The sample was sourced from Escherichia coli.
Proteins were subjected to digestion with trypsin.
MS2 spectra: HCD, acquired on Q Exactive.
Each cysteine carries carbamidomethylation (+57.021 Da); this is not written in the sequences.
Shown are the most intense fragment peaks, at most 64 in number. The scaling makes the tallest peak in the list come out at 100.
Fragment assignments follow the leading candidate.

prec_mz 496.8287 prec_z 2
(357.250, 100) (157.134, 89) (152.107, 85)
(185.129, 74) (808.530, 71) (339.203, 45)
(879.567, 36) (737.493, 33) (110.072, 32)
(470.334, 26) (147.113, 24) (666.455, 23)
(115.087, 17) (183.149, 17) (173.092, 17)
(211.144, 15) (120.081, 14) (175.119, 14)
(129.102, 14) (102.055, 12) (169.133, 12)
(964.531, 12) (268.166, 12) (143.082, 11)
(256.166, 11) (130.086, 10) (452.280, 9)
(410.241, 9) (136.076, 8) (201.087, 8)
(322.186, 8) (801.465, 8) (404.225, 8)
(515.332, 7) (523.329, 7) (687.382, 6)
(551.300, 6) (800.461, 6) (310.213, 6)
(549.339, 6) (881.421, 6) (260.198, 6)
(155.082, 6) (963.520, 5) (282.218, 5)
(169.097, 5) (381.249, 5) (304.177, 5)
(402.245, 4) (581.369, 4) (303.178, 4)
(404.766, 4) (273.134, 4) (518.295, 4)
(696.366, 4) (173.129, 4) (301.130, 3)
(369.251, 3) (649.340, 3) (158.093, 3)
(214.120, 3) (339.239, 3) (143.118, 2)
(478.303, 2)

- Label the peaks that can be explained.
  147.113,y1+ +K
260.198,y2+ +I
357.250,y3+ +P
470.334,y4+ +L
666.455,y5+ +K(cr)
737.493,y6+ +A
369.251,y6++
808.530,y7+ +A
404.766,y7++
879.567,y8+ +A
185.129,b2+ +LA
256.166,b3+ +A
523.329,b5+ +AK(cr)
129.102,y1-H2O+
130.086,y1-NH3+
339.239,y3-H2O+
157.134,a2+
115.087,internal AA-CO
143.082,internal AA
183.149,internal LP-CO
211.144,internal LP
214.120,internal AAA
268.166,internal AK(cr)
282.218,internal K(cr)L-CO
310.213,internal K(cr)L
339.203,internal AAK(cr)
381.249,internal AK(cr)L
410.241,internal AAAK(cr)
478.303,internal AK(cr)LP

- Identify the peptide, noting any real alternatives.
  LAAAK(cr)LPIK (firm)

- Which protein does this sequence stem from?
  Large ribosomal subunit protein uL16 (rplP, P0ADY9), residues 119 to 127.

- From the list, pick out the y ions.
  y1, y2, y3, y4, y5, y6, y7 and y8.

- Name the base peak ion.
  The ion at m/z 357.250 is y3+, corresponding to the last 3 residues (PIK), charge 1+.